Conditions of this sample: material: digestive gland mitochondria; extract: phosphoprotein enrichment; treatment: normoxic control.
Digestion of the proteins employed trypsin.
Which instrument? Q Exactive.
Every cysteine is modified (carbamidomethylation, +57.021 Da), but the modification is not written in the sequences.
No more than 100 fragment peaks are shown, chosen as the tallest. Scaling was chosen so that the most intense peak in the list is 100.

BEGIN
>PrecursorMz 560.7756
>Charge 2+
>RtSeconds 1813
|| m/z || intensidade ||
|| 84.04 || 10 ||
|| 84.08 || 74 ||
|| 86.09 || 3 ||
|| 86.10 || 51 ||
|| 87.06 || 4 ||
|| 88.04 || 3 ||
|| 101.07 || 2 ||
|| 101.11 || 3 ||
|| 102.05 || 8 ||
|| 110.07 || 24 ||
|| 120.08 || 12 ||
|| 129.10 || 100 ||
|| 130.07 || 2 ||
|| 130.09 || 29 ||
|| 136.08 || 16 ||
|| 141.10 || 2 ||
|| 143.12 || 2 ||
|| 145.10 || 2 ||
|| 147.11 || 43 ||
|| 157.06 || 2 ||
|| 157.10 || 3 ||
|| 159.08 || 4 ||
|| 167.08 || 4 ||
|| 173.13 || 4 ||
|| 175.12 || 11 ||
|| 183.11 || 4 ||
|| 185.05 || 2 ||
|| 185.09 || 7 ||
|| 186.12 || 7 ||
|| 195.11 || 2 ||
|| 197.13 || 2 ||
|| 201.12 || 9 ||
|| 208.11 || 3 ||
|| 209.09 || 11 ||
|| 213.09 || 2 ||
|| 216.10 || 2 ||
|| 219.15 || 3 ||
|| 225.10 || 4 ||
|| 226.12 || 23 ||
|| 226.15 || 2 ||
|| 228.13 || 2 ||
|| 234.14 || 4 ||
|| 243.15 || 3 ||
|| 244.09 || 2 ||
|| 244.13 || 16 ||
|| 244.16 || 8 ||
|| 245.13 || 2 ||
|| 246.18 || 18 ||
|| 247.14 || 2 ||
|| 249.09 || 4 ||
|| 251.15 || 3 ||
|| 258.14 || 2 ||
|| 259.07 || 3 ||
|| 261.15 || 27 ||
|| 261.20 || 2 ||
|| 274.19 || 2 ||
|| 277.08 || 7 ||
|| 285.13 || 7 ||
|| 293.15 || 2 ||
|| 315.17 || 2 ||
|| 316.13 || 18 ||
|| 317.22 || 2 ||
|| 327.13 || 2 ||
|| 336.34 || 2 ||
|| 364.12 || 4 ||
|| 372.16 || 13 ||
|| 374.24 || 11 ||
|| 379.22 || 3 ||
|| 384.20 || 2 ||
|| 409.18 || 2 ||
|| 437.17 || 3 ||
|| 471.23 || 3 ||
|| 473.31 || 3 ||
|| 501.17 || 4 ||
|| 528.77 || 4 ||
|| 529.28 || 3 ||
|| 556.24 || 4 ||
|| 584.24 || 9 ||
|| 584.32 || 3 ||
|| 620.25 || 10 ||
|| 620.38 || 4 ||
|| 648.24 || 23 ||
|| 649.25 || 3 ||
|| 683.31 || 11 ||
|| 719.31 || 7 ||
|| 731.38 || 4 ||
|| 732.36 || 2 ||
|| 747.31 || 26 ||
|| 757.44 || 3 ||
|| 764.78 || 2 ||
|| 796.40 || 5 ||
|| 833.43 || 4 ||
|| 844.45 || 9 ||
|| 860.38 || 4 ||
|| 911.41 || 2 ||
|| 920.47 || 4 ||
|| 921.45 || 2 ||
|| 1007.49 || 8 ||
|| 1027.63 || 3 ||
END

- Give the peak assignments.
  84.04 Imm-E-H2O, 84.08 Imm-K-NH3, 86.10 Imm-L/I, 87.06 Imm-N, 101.11 Imm-K, 102.05 Imm-E, 110.07 Imm-H, 120.08 Imm-F, 129.10 y(1)-H2O, 130.09 y(1)-NH3, 147.11 y(1), 213.09 b(2)-CH4SO, 243.15 y(2)-H2O, 244.13 y(2)-NH3, 249.09 a(2), 259.07 b(2)-H2O, 261.15 y(2), 277.08 b(2), 364.12 b(3), 372.16 internal SHF, 374.24 y(3), 379.22 y(6)++, 384.20 internal HFV, 437.17 b(4)-CH4SO, 471.23 internal SHFV, 473.31 y(4), 501.17 b(4), 528.77 precursor-CH4SO++, 584.24 b(5)-CH4SO, 620.25 a(5), 620.38 y(5), 648.24 b(5), 683.31 b(6)-CH4SO, 719.31 a(6), 747.31 b(6), 796.40 b(7)-CH4SO, 860.38 b(7)

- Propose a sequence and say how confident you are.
  M(+15.99)ESHFVINK
Est. probability: 99%

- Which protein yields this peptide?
  ERGIC1 (MEDL_16667, A0A8S3QZH7), residues 116 to 124.

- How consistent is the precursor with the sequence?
  Compared with the calculated m/z (560.7764), the error amounts to -1.5 ppm.

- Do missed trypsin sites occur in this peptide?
  None present.

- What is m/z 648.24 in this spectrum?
  The ion b(5) accounts for m/z 648.24: the first 5 residues (MESHF), charge 1+.